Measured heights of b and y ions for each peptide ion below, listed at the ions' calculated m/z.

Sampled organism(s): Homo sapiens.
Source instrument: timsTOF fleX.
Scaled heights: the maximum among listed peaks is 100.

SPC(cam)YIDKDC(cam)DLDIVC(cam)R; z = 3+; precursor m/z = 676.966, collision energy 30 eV
775.4131 = 39 y6
842.8871 = 100 y13 2+
890.4400 = 45 y7
922.9024 = 88 y14 2+
971.4288 = 64 y15 2+
979.4189 = 12 b8
1050.4707 = 62 y8
1139.4496 = 49 b9
1165.4977 = 49 y9
1254.4766 = 97 b10

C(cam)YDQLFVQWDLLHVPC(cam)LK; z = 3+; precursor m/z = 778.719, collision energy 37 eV
866.4917 = 100 y7
884.4844 = 88 y14 2+
926.4077 = 57 b7
948.5137 = 69 y15 2+
979.5757 = 90 y8
1006.0271 = 78 y16 2+
1054.4662 = 76 b8
1094.6027 = 49 y9

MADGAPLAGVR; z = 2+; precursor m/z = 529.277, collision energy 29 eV
683.4199 = 48 y7
727.3444 = 59 b8
784.3658 = 93 b9
855.4683 = 100 y9
926.5054 = 34 y10

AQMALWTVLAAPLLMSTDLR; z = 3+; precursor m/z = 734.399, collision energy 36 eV
802.3916 = 63 b7
835.4342 = 68 y7
901.4600 = 28 b8
948.5182 = 100 y8
1014.5441 = 23 b9
1045.5710 = 73 y9
1085.5812 = 79 b10
1116.6082 = 34 y10

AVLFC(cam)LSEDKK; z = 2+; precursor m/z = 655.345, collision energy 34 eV
879.4241 = 3 y7
920.4546 = 5 b8
1026.4924 = 100 y8
1035.4816 = 5 b9
1139.5765 = 3 y9